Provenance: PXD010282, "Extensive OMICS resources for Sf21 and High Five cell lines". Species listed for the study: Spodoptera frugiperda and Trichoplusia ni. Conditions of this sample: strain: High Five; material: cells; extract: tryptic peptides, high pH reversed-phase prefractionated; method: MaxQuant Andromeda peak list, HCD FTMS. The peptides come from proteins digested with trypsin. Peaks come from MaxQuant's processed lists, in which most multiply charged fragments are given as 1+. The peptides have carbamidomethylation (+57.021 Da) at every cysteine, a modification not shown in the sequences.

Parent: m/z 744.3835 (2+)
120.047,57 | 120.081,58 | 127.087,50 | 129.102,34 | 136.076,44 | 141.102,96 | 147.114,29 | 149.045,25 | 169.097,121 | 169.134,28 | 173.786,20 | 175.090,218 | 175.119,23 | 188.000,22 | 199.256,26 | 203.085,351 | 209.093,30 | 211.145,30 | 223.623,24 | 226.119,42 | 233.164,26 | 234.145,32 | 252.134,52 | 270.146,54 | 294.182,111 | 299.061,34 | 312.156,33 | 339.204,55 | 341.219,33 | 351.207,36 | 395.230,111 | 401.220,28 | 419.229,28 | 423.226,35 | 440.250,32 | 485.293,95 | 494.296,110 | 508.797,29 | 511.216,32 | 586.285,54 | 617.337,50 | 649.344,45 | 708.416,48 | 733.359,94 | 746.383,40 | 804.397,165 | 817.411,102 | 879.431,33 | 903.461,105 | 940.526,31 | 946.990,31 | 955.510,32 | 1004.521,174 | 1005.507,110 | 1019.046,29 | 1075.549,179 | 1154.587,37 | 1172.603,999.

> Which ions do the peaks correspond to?
y1 +K at 147.11, y2 +F at 294.18, y3 +E at 423.23, y4 +Y at 586.29, y5 +F at 733.36, y6 +A at 804.40, y7 +V at 903.46, y8 +T at 1004.52, y9 +A at 1075.55, y10 +P at 1172.60, b2 +AM at 203.09, y1-18 at 129.10, y10-18 at 1154.59, a2 at 175.09, int. PA-28 at 141.10, int. PA at 169.10, int. IP at 211.15, int. PAT-18 at 252.13, int. PAT at 270.15, int. TVAF at 419.23, int. PATVA at 440.25, immonium F at 120.08, immonium Y at 136.08

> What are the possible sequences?
AMIPATVAFYEFK
Conf.: secure

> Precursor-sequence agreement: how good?
The expected m/z is 744.3838, making the error -0.4 ppm.

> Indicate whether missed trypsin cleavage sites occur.
Missed cleavages: none.

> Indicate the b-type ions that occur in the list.
b2.

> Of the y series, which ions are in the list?
y1, y2, y3, y4, y5, y6, y7, y8, y9 and y10.